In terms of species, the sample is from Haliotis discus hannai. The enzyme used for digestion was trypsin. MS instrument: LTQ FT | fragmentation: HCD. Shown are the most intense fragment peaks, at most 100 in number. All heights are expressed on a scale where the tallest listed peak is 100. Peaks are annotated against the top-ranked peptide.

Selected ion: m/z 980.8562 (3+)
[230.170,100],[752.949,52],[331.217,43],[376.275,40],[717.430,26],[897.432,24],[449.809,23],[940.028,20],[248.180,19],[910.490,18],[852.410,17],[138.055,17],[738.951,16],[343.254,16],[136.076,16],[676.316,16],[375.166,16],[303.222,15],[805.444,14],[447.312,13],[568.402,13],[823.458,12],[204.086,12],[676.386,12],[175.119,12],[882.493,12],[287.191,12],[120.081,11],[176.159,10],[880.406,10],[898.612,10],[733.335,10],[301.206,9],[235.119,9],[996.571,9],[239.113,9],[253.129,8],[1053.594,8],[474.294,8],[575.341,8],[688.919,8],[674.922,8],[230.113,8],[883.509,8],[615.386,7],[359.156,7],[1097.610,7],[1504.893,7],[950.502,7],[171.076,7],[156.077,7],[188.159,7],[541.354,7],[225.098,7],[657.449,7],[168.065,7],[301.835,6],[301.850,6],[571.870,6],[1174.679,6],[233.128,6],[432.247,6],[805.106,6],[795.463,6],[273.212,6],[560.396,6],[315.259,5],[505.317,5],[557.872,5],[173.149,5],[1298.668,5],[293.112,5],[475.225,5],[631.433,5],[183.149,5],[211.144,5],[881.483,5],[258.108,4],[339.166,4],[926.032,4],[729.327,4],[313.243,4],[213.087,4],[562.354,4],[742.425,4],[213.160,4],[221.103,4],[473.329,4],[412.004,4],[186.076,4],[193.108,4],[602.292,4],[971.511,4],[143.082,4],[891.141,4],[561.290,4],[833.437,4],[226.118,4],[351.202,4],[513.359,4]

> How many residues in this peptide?
Its length is 22 residues.

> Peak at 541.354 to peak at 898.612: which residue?
The difference is 357.258, which corresponds to lysine (K) with a TMT 6/10/11-plex tag, residue mass 357.258.

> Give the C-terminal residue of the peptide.
Serine, S.

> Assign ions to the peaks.
imm(F) = 120.08, imm(Y) = 136.08, GAP internal = 226.12, intact tag = 230.17, a1 = 303.22, b1 = 331.22, TQE internal = 359.16, PYN internal = 375.17, b4 2+ = 449.81, a3 = 513.36, b3 = 541.35, PLK(tmt) internal = 568.40, b6 2+ = 571.87, PYNLN internal = 602.29, b7 2+ = 615.39, b8 2+ = 688.92, b9 2+ = 717.43, b10 2+ = 752.95, b4 = 898.61, b13 2+ = 940.03, b14 2+ = 996.57, b15 2+ = 1053.59, b10 = 1504.89

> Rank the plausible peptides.
1) (tmt)-TPLK(tmt)PFSFGAPYNLNSHTQEFS - good

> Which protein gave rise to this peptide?
Hemocyanin type 1 (A0A7R6RYX0), residues 1930 to 1951.

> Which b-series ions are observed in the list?
b1, b3, b4, b6, b7, b8, b9, b10, b13, b14 and b15.